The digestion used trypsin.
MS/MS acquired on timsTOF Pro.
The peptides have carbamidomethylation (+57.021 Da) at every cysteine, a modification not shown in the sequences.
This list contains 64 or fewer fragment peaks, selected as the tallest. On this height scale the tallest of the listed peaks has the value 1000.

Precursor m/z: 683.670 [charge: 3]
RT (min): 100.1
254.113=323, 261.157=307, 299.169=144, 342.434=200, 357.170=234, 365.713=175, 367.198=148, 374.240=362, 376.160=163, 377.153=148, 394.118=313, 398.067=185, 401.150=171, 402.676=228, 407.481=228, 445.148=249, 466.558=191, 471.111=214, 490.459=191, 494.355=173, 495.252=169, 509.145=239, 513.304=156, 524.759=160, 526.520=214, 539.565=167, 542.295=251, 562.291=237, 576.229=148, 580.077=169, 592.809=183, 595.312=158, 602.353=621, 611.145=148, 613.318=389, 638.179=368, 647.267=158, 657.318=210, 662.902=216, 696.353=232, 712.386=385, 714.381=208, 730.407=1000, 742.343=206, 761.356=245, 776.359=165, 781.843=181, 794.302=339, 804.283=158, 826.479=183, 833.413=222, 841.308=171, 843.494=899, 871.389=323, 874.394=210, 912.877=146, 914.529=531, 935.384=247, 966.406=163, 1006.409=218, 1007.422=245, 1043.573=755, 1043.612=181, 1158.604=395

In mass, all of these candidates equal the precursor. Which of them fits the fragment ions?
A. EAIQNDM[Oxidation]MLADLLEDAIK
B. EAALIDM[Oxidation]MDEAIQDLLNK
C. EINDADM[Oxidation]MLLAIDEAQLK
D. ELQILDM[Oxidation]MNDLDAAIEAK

The answer is B. Series b and y, matched ions: 0 for A, 12 for B, 0 for C and 2 for D.

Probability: 90%
Other candidates: EAALIDMM[Oxidation]DEAIQDLLNK (prob. 5%)
Marked peaks for the first candidate: 261.157 [y(2)], 374.240 [y(3)], 602.353 [y(5)], 730.407 [y(6)], 365.713 [y(6)(2+)], 843.494 [y(7)], 914.529 [y(8)], 1043.573 [y(9)], 1158.604 [y(10)], 776.359 [y(13)(2+)], 613.318 [b(6)], 1006.409 [b(9)], 712.386 [y(6)-H2O], 826.479 [y(7)-NH3], 254.113 [b(3)-H2O], 367.198 [b(4)-H2O], 595.312 [b(6)-H2O], 696.353 [b(7)-CH4SO], 742.343 [b(7)-H2O]